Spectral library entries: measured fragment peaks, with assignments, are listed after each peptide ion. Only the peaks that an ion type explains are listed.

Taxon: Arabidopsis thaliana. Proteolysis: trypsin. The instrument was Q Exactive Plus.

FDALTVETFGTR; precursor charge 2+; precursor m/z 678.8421
102.055 89 E immonium
120.081 635 F immonium
175.119 207 y1
183.113 83 int TV-H2O
201.123 255 int TV
229.118 216 int VE
235.107 175 a2
263.102 766 b2
300.156 67 int DAL
330.167 69 int TVE
333.189 113 y3
334.139 687 b3
480.256 99 y4
530.255 70 b5-H2O
581.306 220 y5
710.347 476 y6
809.415 477 y7
910.461 999 y8
1023.543 297 y9
1094.582 284 y10
Confidence: confident